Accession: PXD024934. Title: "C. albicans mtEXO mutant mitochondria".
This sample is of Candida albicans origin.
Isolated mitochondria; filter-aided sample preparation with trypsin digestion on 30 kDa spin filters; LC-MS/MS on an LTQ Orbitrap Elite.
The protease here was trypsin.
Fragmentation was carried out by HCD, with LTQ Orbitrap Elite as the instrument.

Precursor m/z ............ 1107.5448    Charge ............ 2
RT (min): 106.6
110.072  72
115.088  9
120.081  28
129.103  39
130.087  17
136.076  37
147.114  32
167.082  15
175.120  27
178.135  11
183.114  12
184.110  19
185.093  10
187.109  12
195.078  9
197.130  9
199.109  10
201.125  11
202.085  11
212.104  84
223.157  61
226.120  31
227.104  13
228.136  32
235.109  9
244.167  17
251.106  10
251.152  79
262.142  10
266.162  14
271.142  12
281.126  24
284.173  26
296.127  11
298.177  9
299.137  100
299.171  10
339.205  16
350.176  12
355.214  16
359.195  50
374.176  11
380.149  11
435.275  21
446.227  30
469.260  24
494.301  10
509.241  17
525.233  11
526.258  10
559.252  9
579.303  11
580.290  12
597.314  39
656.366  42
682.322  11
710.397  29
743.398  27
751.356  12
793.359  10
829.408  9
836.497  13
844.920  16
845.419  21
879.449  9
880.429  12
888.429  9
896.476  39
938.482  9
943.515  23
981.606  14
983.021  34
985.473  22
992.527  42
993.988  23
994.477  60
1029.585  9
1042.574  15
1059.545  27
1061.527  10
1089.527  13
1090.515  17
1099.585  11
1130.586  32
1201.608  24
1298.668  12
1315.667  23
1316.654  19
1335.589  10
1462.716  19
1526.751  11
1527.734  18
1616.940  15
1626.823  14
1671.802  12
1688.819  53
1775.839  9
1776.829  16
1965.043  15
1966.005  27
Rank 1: LNPNSPEFNAAYWIQNAHK - confident
Modifications: none; Intensity explained: 44%; Bonds covered: 15 of 18; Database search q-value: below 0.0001; Precursor neutral mass: 2213.075 Da; Order taken from the database: L1-N2, P3-N4, P6-E7
Fragment assignments: 110.07 = imm. H; 120.08 = imm. F; 129.10 = y1-18; 130.09 = y1-17; 136.08 = imm. Y; 147.11 = y1; 228.14 = b2; 266.16 = y2-18; 281.13 = internal-PNS-18; 284.17 = y2; 299.14 = internal-PNS; 355.21 = y3; 374.18 = internal-PEF; 469.26 = y4; 509.24 = b5-17; 525.23 = internal-PNSPE; 526.26 = b5; 559.25 = internal-PEFNA; 580.29 = y5-17; 597.31 = y5; 710.40 = y6; 844.92 = y14(2+); 845.42 = y14(2+) 13C; 879.45 = y7-17; 888.43 = y15(2+); 896.48 = y7; 985.47 = y17-17(2+); 993.99 = y17(2+); 1059.55 = y8; 1130.59 = y9; 1201.61 = y10; 1315.67 = y11; 1462.72 = y12; 1671.80 = y14-17; 1688.82 = y14; 1775.84 = y15; 1776.83 = y15 13C